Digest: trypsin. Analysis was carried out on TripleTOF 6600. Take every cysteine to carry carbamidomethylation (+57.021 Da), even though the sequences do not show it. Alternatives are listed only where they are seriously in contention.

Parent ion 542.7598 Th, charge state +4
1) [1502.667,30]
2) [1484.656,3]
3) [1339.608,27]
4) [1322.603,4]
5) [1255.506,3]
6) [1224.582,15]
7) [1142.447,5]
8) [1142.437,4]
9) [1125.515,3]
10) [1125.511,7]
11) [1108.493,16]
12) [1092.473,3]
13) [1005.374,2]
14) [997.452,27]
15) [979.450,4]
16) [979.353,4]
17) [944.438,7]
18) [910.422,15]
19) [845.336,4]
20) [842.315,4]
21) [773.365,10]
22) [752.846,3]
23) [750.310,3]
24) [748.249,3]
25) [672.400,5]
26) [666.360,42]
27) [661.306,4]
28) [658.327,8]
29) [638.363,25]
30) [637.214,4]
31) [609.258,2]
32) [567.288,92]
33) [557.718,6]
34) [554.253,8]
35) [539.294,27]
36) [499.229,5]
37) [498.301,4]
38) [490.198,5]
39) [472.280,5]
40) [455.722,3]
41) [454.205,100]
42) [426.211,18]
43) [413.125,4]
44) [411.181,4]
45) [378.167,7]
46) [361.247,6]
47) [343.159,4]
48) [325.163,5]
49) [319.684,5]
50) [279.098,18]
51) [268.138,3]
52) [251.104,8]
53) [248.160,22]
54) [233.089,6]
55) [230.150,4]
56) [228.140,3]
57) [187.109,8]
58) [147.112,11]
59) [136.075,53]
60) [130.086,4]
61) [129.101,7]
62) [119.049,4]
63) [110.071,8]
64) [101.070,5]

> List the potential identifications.
(-17.03)-QRGELVYDVQSHDCHITK, 99%

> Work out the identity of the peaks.
101.070 (Q immonium), 110.071 (H immonium), 129.101 (y1-H2O), 130.086 (y1-NH3), 136.075 (Y immonium), 147.112 (y1), 230.150 (y2-H2O), 248.160 (y2), 251.104 (YD-CO internal), 268.138 (b2), 279.098 (YD internal), 325.163 (b3), 343.159 (DVQ internal), 361.247 (y3), 378.167 (VYD internal), 411.181 (CHI internal), 413.125 (HDC internal), 426.211 (a4), 454.205 (b4), 455.722 (y7++), 498.301 (y4), 499.229 (y8++), 539.294 (a5), 554.253 (y9-H2O++), 567.288 (b5), 638.363 (a6), 658.327 (y5), 661.306 (y11-H2O++), 666.360 (b6), 773.365 (y6), 910.422 (y7), 944.438 (b8), 979.450 (y8-H2O), 997.452 (y8), 1108.493 (y9-NH3), 1125.511 (y9), 1224.582 (y10), 1322.603 (y11-NH3), 1339.608 (y11), 1484.656 (y12-H2O), 1502.667 (y12)

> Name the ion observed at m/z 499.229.
The peak at m/z 499.229 is the ion y8++, which here means the last 8 residues (SHDCHITK), charge 2+.

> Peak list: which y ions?
y1, y2, y3, y4, y5, y6, y7, y8, y9, y10, y11 and y12.

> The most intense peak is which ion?
m/z 454.205 is labelled b4, which refers to the first 4 residues (QRGE), charge 1+.

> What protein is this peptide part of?
Moubatin (Q04669), residues 105 to 122.